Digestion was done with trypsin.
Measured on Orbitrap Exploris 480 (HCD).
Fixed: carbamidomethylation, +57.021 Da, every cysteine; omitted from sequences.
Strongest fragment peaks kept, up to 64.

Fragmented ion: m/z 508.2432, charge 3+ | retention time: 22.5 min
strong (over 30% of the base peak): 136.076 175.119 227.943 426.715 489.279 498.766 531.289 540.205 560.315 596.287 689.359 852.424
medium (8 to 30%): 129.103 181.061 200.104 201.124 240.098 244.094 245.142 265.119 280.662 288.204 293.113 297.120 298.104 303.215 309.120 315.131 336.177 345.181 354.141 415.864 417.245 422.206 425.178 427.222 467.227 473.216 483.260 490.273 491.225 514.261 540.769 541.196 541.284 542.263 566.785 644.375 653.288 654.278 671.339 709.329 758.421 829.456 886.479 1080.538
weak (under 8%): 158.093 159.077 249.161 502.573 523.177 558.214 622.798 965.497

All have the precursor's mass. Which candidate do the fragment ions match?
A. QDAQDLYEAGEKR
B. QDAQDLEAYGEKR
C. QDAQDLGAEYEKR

A, which is QDAQDLYEAGEKR. b and y ion matches: 17 for A, 13 for B and 11 for C.

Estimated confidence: 0.99
Ions assigned:
560.315 y5
689.359 y6
136.076 immonium Y
852.424 y7
489.279 y4
540.205 b5-18
175.119 y1
426.715 y7^2+
596.287 y10-17^2+
303.215 y2
315.131 b3
653.288 b6-18
540.769 y9^2+
244.094 b2
336.177 y6-18^2+
541.196 b5-17
1080.538 y9
293.113 YE internal
280.662 y5^2+
298.104 b3-17
245.142 y4^2+
297.120 b3-18
200.104 AQ internal
654.278 b6-17
345.181 y6^2+
483.260 y8^2+
265.119 YE-28 internal
425.178 b4-18
965.497 y8
502.573 prec-17^3+
558.214 b5
158.093 y1-17
Looks chimeric with: QGANINEIR (2+), giving y2 288.204, y3 417.245, y4 531.289, y5 644.375, y6 758.421, y7 829.456, y8 886.479